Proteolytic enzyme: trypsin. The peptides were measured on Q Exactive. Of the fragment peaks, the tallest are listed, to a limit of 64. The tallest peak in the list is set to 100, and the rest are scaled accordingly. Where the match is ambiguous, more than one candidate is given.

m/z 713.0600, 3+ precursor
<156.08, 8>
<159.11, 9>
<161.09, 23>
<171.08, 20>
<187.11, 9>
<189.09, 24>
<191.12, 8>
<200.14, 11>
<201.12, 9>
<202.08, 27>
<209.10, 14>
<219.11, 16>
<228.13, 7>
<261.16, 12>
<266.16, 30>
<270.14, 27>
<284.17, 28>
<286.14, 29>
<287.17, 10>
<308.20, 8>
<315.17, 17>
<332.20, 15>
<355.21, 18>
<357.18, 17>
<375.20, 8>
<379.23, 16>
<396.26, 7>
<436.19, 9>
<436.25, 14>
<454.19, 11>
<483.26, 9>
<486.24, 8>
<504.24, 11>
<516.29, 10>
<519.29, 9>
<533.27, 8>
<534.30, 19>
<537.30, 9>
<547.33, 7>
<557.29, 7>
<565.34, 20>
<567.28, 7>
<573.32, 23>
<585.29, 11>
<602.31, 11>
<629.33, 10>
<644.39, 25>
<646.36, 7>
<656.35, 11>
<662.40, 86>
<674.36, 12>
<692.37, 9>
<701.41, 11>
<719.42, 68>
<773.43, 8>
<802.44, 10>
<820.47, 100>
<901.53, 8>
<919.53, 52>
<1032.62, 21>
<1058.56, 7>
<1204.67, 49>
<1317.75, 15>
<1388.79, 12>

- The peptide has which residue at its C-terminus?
  Lysine (K)

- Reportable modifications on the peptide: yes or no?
  No modification to report.

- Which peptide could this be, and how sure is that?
  TSVSNIFAIGDIVTGPPLAHK
Reliability: 0.99
Also possible: n/a

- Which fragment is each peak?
  int. SV-CO at 159.11 | a2 at 161.09 | b2-H2O at 171.08 | int. SV at 187.11 | b2 at 189.09 | int. FA-CO at 191.12 | int. NI-CO at 200.14 | int. VT at 201.12 | int. SN at 202.08 | int. AH at 209.10 | int. FA at 219.11 | int. NI at 228.13 | int. IF at 261.16 | y2-H2O at 266.16 | b3-H2O at 270.14 | y2 at 284.17 | int. IGD at 286.14 | int. PPL at 308.20 | int. SNI at 315.17 | int. IFA at 332.20 | y3 at 355.21 | b4-H2O at 357.18 | int. NIF at 375.20 | int. PPLA at 379.23 | int. PPLAH at 516.29 | y5 at 565.34 | b6-NH3 at 585.29 | b6 at 602.31 | y6 at 662.40 | y7 at 719.42 | y8 at 820.47 | y9-H2O at 901.53 | y9 at 919.53 | y10 at 1032.62 | y12 at 1204.67 | y13 at 1317.75 | y14 at 1388.79